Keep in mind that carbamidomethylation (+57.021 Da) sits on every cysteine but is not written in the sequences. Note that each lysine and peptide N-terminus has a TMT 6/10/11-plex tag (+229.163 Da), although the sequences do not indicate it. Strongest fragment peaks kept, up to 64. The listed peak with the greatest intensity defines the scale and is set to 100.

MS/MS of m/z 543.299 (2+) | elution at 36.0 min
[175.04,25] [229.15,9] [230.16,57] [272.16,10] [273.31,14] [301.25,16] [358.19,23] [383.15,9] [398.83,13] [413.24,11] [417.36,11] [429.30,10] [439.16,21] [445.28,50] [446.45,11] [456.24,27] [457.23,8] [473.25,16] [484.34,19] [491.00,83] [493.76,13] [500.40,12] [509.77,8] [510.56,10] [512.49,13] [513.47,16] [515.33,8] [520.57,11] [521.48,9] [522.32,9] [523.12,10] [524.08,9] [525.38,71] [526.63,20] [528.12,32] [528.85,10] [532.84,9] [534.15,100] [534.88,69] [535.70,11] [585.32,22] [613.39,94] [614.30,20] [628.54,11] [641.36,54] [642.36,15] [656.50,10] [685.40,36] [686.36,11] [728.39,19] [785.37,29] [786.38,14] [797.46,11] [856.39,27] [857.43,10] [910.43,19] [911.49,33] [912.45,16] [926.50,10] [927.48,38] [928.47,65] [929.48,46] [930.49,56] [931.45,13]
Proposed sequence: AGSPAPSNR
Confidence in the match: very strong
Matched intensity: 39% | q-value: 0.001 | Protein: Histone-lysine N-methyltransferase SETD2 (SETD2, Q9BYW2)
Marked peaks: 534.15 = precursor-H2O++, 613.39 = b5, 641.36 = y6, 445.28 = b3, 911.49 = b8, 785.37 = y8, 456.24 = y4-NH3, 175.04 = y1, 358.19 = b2, 614.30 = b5 isotope, 728.39 = y7, 473.25 = y4, 912.45 = b8 isotope, 301.25 = b1, 642.36 = y6 isotope, 273.31 = a1, 786.38 = y8 isotope, 417.36 = a3, 797.46 = b7, 446.45 = b3 isotope, 272.16 = y2-NH3, 457.23 = y4-NH3 isotope

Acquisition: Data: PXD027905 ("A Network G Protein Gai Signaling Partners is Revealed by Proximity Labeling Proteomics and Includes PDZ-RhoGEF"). The origin of the sample is Homo sapiens. The digestion used trypsin. The measurements used Orbitrap Fusion as the mass spectrometer and CID for fragmentation. Fragment tolerance: 0.5 m/z.